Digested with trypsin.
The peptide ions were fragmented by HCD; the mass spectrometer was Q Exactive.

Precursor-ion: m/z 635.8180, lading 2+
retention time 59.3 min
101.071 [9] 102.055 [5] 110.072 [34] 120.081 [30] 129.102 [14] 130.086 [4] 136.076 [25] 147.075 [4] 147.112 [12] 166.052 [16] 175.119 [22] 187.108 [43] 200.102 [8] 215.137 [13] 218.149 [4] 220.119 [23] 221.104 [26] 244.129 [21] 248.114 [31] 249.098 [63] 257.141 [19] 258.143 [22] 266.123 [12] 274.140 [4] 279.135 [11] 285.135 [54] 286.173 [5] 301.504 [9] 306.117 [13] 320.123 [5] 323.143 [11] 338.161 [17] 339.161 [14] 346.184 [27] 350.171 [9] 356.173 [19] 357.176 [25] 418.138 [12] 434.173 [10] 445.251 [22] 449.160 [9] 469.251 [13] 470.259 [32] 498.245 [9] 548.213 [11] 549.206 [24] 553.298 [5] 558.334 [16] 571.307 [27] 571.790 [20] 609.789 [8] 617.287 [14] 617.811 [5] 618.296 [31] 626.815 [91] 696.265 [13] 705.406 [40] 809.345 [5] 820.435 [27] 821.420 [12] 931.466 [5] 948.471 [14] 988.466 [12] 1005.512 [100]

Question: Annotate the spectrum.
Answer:
175.119 → y1 +R
346.184 → y3 +GN
445.251 → y4 +V
558.334 → y5 +L
705.406 → y6 +F
820.435 → y7 +D
948.471 → y8 +Q
1005.512 → y9 +G
571.790 → y10++ +H
266.123 → b2 +QH
323.143 → b3 +G
931.466 → y8-NH3
988.466 → y9-NH3
248.114 → b2-H2O
249.098 → b2-NH3
306.117 → b3-NH3
434.173 → b4-NH3
548.213 → b5-H2O
549.206 → b5-NH3
696.265 → b6-NH3
809.345 → b7-NH3
101.071 → a1
626.815 → parent-H2O++
110.072 → imm. H
120.081 → imm. F

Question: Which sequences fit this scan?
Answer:
1. QHGQDFLVGNR: 99%

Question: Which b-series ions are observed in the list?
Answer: b2 and b3.

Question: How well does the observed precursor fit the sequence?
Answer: From the calculated m/z, 635.8180, an error of 0.0 ppm follows.